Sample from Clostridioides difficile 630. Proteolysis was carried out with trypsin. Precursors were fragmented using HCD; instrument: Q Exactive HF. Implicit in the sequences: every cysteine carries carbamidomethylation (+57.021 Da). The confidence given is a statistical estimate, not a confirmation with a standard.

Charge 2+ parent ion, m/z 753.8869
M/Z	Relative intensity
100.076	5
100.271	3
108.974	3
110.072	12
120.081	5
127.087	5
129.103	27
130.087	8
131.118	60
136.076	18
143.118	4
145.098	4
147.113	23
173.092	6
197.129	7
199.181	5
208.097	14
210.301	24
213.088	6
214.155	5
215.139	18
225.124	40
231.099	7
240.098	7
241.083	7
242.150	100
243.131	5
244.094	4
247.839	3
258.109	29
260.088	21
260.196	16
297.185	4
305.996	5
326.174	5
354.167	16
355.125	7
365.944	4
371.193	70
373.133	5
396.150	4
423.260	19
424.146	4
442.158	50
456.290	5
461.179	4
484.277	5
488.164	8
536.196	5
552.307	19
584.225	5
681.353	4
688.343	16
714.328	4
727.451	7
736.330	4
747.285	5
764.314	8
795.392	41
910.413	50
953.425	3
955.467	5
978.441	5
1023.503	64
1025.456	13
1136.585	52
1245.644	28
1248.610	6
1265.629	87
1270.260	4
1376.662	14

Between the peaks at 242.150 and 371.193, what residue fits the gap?
The gap comes to 129.043. The residue that fits is glutamate (E), residue mass 129.043.

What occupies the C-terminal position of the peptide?
Lysine (K).

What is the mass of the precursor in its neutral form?
1505.759 Da, found by subtracting 1.00728 from the m/z and multiplying the difference by 2.

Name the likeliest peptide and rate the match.
IQEILDNEEYIK (prob. 99%)

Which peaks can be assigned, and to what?
147.11	y1
260.20	y2
423.26	y3
552.31	y4
681.35	y5
795.39	y6
910.41	y7
1023.50	y8
1136.59	y9
1265.63	y10
242.15	b2
371.19	b3
484.28	b4
955.47	b8
129.10	y1-H2O
130.09	y1-NH3
1248.61	y10-NH3
1376.66	y11-NH3
688.34	y11-H2O^2+
225.12	b2-NH3
354.17	b3-NH3
214.16	a2
240.10	internal-QE-H2O
244.09	internal-NE
258.11	internal-QE
355.13	internal-NEE-H2O
373.13	internal-NEE
488.16	internal-DNEE
536.20	internal-NEEY
136.08	immonium Y

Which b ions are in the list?
b2, b3, b4 and b8.